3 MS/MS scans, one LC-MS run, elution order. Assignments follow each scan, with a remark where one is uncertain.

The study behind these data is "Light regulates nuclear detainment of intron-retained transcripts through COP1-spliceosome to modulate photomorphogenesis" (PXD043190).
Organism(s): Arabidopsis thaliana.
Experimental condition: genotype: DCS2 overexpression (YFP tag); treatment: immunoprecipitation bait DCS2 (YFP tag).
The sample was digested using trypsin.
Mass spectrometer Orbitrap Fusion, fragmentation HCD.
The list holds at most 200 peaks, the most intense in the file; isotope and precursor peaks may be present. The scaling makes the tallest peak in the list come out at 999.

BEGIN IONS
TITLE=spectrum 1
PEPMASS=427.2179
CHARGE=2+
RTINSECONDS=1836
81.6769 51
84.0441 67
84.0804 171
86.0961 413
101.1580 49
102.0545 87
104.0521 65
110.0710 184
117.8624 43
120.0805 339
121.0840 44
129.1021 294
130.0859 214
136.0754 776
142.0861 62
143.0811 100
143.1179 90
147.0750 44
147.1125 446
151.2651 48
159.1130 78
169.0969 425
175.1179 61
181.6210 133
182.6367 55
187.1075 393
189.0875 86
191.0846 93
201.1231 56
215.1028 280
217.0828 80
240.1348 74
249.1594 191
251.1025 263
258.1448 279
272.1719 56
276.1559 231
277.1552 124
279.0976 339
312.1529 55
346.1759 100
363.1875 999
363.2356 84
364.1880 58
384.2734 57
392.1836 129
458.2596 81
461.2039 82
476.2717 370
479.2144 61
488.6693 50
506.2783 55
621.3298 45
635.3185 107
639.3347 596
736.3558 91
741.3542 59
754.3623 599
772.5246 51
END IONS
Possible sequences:
  VDYLSEK 65%
  VDYISEK 30%
I/L variants: identical fragment masses.
Fragment annotation (first sequence): 84.0441 [imm(E-H2O)] | 84.0804 [imm(K-NH3)] | 86.0961 [imm(L/I)] | 102.0545 [imm(E)] | 129.1021 [y(1)-H2O] | 130.0859 [y(1)-NH3] | 136.0754 [imm(Y)] | 147.1125 [y(1)] | 187.1075 [a(2)] | 189.0875 [internal SE-CO] | 201.1231 [internal LS] | 215.1028 [b(2)] | 217.0828 [internal SE] | 249.1594 [internal YL-CO] | 251.1025 [internal DY-CO] | 258.1448 [y(2)-H2O] | 276.1559 [y(2)] | 277.1552 [internal YL] | 279.0976 [internal DY] | 346.1759 [internal YLS-H2O] | 363.1875 [y(3)] | 364.1880 [internal YLS] | 392.1836 [internal DYL] | 458.2596 [y(4)-H2O] | 476.2717 [y(4)] | 479.2144 [internal DYLS] | 621.3298 [y(5)-H2O] | 639.3347 [y(5)] | 736.3558 [y(6)-H2O] | 754.3623 [y(6)]

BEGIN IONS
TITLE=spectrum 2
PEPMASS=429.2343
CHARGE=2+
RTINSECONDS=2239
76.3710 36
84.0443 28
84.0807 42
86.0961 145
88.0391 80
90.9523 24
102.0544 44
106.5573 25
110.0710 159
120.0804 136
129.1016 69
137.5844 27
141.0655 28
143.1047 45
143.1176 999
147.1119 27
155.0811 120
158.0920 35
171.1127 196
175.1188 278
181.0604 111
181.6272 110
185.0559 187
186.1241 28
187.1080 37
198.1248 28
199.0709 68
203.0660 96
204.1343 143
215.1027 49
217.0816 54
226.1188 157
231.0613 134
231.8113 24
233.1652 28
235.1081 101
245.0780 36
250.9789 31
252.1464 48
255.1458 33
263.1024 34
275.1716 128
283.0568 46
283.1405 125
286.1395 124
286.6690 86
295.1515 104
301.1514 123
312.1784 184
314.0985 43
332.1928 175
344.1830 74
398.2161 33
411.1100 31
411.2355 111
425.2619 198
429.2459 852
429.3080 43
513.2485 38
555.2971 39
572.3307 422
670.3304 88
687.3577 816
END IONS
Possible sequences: unidentified

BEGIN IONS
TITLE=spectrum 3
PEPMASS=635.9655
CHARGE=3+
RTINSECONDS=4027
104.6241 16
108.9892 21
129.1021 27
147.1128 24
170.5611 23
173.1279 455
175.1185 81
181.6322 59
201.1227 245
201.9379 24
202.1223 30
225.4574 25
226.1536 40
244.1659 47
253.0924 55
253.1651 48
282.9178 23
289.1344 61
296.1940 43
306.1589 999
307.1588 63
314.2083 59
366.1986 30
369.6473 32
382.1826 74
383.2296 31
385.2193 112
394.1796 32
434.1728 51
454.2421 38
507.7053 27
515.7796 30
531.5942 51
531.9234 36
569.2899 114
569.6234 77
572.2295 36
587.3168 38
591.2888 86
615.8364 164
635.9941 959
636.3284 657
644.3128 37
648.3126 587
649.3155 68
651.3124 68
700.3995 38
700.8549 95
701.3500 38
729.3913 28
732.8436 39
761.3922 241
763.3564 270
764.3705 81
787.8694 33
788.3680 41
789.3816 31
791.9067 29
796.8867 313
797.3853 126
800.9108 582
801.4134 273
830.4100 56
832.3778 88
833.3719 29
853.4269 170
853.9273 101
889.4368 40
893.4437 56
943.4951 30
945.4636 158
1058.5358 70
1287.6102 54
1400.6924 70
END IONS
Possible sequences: no confident match